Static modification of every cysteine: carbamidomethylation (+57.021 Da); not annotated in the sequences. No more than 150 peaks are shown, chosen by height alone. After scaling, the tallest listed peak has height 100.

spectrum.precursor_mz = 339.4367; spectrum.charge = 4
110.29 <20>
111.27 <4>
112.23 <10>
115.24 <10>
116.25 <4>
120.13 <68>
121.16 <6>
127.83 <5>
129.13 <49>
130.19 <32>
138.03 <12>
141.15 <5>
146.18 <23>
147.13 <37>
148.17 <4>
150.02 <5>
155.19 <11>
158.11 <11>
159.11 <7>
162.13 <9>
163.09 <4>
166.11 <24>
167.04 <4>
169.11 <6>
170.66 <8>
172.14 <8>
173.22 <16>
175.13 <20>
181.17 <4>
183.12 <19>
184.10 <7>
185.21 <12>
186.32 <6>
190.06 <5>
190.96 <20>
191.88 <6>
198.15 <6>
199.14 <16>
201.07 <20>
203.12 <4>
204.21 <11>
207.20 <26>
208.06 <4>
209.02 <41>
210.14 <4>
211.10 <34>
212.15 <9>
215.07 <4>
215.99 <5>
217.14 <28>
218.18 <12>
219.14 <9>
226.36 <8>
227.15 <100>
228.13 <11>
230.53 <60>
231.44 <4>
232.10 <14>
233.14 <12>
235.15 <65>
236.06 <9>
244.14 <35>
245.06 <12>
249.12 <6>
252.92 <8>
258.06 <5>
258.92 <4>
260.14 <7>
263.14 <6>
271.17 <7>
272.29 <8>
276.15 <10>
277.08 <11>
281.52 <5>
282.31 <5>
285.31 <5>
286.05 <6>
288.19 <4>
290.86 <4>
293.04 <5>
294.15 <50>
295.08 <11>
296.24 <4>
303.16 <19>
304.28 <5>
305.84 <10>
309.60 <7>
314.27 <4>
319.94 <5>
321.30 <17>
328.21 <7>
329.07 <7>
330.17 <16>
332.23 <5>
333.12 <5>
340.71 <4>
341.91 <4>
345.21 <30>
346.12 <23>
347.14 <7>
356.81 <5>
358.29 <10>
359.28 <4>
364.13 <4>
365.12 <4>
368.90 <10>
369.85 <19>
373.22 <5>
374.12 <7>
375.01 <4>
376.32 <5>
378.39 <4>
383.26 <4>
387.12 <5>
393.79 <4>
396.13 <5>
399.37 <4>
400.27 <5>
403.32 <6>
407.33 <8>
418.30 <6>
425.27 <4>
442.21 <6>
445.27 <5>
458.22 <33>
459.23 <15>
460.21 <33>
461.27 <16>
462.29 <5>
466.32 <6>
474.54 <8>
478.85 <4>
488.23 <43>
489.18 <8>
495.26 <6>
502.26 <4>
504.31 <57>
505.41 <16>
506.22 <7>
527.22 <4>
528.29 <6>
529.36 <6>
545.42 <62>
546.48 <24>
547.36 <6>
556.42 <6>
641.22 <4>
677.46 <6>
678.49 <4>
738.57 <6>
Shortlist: {"SRPFEPHPLFK": 0.99}
Modified residues: none | Chemical formula: C65H95N17O15 | Intensity explained: 27% | Bonds covered: 8 of 10 | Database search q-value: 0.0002 | Protein's organism: Methylorubrum extorquens | Observed mass: 1353.718 Da
Annotated peaks:
Imm-F: 120.13
y1-H2O+: 129.13
y1+: 147.13
b2-NH3+: 227.15
b2+: 244.14
y2-H2O+: 276.15
y2+: 294.15
y5++: 321.30
y6++: 369.85
y3+: 407.33
b4+: 488.23
b4+ 13C: 489.18
y4+: 504.31
y4+ 13C: 505.41

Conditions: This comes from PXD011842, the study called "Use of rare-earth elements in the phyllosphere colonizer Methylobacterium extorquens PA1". Sample species: Methylorubrum extorquens PA1. Sample details: strain: PA1; material: bacterial cells. Protease: trypsin. The fragmentation method was HCD, and the measurements were made on Orbitrap Fusion. The fragment scans are low resolution (about ±0.5 m/z).